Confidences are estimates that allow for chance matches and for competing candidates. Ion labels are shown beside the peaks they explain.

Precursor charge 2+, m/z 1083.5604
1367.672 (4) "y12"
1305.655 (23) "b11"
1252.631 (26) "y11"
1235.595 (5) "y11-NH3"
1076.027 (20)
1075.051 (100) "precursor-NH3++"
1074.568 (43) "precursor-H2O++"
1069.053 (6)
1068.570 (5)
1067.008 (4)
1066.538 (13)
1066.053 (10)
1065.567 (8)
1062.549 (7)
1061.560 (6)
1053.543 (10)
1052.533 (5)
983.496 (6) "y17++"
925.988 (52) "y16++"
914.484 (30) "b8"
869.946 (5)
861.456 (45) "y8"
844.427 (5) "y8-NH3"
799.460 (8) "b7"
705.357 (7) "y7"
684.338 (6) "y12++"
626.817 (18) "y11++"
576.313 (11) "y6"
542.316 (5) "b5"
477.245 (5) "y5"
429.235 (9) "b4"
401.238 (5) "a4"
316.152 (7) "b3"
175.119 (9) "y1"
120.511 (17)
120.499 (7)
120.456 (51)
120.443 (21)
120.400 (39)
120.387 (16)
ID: LSDILKEDYIDREVGSGTR
Estimated probability: 50%
Also possible: LSDLLKEDYIDREVGSGTR - 50%
I/L variants: identical fragment masses.

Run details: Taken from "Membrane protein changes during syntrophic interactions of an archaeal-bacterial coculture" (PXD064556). Species listed for the study: Nitratidesulfovibrio vulgaris str. Hildenborough and Methanococcus maripaludis S2. Sample details: treatment: monoculture; material: whole cells; medium: CCMA medium, anaerobic, 37 °C; time: stationary phase. Digestion was done with trypsin. Acquired on Orbitrap Exploris 480 with HCD.